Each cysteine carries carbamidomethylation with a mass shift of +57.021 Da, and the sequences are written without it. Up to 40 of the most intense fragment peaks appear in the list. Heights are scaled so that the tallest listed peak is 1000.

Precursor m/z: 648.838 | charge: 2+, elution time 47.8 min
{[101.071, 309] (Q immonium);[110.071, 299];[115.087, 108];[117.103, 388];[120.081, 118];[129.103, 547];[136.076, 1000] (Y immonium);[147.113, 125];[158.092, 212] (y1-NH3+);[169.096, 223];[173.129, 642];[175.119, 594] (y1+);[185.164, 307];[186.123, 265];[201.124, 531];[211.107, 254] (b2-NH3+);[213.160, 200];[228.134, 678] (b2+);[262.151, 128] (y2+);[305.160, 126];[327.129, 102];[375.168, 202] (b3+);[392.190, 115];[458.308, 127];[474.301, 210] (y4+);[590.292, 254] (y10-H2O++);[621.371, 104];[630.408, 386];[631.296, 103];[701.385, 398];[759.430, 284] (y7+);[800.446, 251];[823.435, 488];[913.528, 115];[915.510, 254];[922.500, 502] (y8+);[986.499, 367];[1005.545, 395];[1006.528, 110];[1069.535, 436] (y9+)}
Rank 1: VQM[Oxidation]YEGVVISR
Assignment confidence: fairly confident
Elemental formula: C56H93N15O18S
Share of listed intensity explained: 41%
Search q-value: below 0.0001
Protein: Large ribosomal subunit protein bL19 (rplS, A1B8V6)
Location: 42-52
Species: Paracoccus denitrificans
Order taken from the database: V1-Q2, E5-V7, V8-I9

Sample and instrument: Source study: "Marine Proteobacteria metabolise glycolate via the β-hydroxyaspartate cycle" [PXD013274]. The sample derives from Paracoccus denitrificans PD1222. The sample: strain: PD1222; material: cells; time: mid-exponential phase; extract: SDS lysate, tryptic peptides (SP3). The digestion used trypsin. Data acquired on Q Exactive.